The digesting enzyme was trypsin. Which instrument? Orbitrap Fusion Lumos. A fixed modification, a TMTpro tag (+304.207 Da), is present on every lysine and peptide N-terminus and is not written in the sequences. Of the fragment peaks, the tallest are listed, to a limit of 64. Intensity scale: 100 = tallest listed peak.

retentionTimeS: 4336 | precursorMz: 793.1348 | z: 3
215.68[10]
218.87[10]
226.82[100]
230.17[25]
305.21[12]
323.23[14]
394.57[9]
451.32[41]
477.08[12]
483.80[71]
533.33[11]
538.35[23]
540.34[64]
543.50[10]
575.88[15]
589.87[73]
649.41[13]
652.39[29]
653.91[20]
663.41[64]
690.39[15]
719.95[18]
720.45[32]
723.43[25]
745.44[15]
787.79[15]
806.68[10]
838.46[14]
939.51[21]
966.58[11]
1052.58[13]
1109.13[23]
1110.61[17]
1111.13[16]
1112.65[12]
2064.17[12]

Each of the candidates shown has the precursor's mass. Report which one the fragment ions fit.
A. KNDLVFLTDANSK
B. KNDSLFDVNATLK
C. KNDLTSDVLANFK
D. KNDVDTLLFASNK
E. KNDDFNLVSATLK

Candidate A: KNDLVFLTDANSK.

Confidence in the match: 0.99
Explained peaks: y1 451.32, y2 538.35, y3 652.39, y4 723.43, y5 838.46, y6 939.51, y7 1052.58, b3 966.58, b3^2+ 483.80, b4^2+ 540.34, b5^2+ 589.87, b6^2+ 663.41, b7^2+ 719.95, cleaved tag 305.21